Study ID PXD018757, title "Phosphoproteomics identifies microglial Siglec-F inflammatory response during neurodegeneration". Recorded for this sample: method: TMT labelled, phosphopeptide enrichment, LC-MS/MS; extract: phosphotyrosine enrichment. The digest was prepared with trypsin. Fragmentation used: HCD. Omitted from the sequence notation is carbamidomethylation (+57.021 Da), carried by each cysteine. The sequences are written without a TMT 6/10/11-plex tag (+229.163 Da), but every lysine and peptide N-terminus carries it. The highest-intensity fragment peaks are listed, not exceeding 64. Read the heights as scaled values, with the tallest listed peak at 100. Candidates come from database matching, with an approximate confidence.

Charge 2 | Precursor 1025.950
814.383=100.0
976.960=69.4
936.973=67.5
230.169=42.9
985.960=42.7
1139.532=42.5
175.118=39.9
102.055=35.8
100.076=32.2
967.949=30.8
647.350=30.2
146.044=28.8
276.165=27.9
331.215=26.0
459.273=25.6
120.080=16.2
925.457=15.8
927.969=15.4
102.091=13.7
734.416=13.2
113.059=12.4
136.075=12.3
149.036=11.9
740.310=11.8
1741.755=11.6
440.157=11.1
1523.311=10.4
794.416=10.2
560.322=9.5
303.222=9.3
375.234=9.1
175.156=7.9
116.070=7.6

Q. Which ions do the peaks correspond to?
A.
* 175.118 = y1
* 276.165 = y2
* 375.234 = y3
* 814.383 = y6
* 331.215 = b1
* 459.273 = b3
* 560.322 = b4
* 647.350 = b5
* 794.416 = b6
* 925.457 = b7
* 1139.532 = b9-H3PO4
* 303.222 = a1
* 976.960 = p-H3PO4++
* 440.157 = int PY[+79.9663]V
* 120.080 = imm F
* 136.075 = imm Y
* 230.169 = tag ion

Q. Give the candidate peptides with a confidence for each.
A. TAGTSFMMT[+79.9663]PY[+79.9663]VVTR (prob. 99%)

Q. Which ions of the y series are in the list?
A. y1, y2, y3 and y6.

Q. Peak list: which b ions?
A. b1, b3, b4, b5, b6 and b7.

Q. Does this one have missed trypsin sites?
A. Count: 0.